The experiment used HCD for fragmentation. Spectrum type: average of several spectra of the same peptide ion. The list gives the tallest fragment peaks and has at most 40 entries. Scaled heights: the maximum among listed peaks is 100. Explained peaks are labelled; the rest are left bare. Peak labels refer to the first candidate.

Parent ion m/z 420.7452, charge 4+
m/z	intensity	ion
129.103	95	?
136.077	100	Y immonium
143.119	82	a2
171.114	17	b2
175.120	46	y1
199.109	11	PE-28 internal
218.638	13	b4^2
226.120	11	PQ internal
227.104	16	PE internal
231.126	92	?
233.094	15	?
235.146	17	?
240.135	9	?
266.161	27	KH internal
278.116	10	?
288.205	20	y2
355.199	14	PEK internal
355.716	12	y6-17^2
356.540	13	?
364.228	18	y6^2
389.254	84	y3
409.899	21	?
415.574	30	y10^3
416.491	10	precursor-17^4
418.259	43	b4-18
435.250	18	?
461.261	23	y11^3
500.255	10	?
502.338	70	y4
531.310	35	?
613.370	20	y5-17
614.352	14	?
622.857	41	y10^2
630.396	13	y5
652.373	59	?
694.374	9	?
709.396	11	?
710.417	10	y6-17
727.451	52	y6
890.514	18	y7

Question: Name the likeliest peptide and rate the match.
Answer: AVKHPEKYPQLTIR
Match probability: 99%

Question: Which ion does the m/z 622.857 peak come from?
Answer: Identity of m/z 622.857: y10^2 - the last 10 residues (PEKYPQLTIR), charge 2+.

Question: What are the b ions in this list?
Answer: b2 and b4.